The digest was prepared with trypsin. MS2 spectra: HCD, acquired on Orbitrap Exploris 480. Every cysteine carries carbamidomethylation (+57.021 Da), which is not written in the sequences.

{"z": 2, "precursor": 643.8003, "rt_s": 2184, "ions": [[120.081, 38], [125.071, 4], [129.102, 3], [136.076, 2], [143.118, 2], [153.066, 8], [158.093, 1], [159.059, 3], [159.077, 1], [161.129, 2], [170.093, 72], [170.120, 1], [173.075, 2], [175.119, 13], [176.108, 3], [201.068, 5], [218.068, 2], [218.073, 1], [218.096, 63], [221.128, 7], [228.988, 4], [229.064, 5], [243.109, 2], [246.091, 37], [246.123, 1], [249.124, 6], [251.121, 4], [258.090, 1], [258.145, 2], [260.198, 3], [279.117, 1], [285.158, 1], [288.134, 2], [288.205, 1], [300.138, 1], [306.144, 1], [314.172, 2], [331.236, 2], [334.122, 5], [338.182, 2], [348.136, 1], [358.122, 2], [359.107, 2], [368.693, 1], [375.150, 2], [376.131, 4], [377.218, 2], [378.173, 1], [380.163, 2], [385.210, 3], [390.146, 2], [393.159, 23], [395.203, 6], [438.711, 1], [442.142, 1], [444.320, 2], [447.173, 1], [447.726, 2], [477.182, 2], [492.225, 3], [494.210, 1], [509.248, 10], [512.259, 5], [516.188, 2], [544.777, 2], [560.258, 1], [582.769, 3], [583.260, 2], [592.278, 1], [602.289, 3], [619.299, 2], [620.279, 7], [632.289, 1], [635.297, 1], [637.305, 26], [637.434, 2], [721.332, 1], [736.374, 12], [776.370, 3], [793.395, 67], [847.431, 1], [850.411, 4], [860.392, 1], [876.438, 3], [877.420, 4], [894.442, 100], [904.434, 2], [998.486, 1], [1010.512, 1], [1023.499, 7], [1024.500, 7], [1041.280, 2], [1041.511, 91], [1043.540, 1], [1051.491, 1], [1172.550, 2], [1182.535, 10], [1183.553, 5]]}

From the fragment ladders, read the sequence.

The precursor ion (m/z 643.8003, charge 2+) has a neutral mass of 1285.586 Da.

The y-ion series, read from the C-terminus, with a start of 19.018 (water plus a proton):
y1 175.119: +156.101 = R
y2 338.182: +163.063 = Y
y3 395.203: +57.021 = G
y4 509.248: +114.045 = N
y5 637.305: +128.057 = Q
y6 736.374: +99.069 = V
y7 793.395: +57.021 = G
y8 894.442: +101.047 = T
y9 1041.511: +147.069 = F
y10 1172.550: +131.039 = M
Spacing between the final y ion and MH+: 114.04 = N

b series, N-terminal residue first, counted from a proton (1.007):
b2 246.091: +245.084 = a gap, perhaps M + N
b3 393.159: +147.068 = F
b4 494.210: +101.051 = T

For the matched peptide, NMFTGVQNGYR, the calculated mass is 1285.587 Da.

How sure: 99%
Peak labels: y1 at 175.119 | y2 at 338.182 | y3 at 395.203 | y4 at 509.248 | y5 at 637.305 | y6 at 736.374 | y6(2+) at 368.693 | y7 at 793.395 | y8 at 894.442 | y8(2+) at 447.726 | y9 at 1041.511 | y10 at 1172.550 | b2 at 246.091 | b3 at 393.159 | b4 at 494.210 | y1-17 at 158.093 | y3-17 at 378.173 | y4-17 at 492.225 | y5-17 at 620.279 | y7-17 at 776.370 | y8-18 at 876.438 | y8-17 at 877.420 | y9-18 at 1023.499 | y9-18(2+) at 512.259 | b2-17 at 229.064 | b3-18 at 375.150 | b3-17 at 376.131 | b4-17 at 477.182 | b6-18 at 632.289 | a2 at 218.096 | int. TG at 159.077 | int. FT-28 at 221.128 | int. QN at 243.109 | int. FT at 249.124 | int. MF-28 at 251.121 | int. TGV at 258.145 | int. MF at 279.117 | int. GVQ at 285.158 | int. FTG-18 at 288.134 | int. FTG at 306.144 | int. MFT at 380.163 | imm(F) at 120.081 | imm(Y) at 136.076 | y9-18 M+1 at 1024.500